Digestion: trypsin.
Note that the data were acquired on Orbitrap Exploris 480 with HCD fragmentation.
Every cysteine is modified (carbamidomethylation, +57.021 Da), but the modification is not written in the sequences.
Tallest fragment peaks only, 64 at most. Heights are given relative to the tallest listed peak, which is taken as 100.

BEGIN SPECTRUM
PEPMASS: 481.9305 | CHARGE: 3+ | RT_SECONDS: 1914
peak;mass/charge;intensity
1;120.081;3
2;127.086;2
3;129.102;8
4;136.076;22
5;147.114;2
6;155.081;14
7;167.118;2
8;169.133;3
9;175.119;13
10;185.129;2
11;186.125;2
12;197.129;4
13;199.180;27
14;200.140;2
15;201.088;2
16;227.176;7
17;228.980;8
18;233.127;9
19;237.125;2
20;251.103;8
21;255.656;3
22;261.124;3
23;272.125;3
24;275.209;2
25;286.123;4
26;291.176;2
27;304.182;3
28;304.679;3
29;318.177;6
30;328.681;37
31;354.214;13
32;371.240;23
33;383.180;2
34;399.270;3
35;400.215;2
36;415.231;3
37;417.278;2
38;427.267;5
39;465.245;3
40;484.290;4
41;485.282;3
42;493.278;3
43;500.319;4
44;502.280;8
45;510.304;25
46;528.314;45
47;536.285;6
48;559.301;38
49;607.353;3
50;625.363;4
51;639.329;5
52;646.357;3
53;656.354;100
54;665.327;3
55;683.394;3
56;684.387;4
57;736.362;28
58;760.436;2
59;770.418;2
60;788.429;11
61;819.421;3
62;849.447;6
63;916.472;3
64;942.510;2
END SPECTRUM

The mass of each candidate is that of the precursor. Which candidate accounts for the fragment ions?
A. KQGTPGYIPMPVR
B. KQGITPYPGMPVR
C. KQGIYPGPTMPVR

(B)
For the b and y ions, the match counts are 6 for A, 14 for B and 6 for C.

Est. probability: 99%
Peak annotations:
- b2-H2O^2, 120.08
- internal PG-CO, 127.09
- imm Y, 136.08
- internal PG, 155.08
- internal PV-CO, 169.13
- y1, 175.12
- y3^2, 186.13
- internal PV, 197.13
- internal PY-CO, 233.13
- b5-H2O^2, 255.66
- internal PY, 261.12
- internal PGM, 286.12
- b6-H2O^2, 304.18
- y6^2, 328.68
- y3-NH3, 354.21
- y3, 371.24
- a4, 399.27
- b4, 427.27
- a5, 500.32
- y4, 502.28
- b5-H2O, 510.30
- b5, 528.31
- y5, 559.30
- b6-H2O, 607.35
- b6, 625.36
- y6-NH3, 639.33
- y6, 656.35
- a7, 760.44
- b7-H2O, 770.42
- b7, 788.43
- y7, 819.42
- y8, 916.47
- b9, 942.51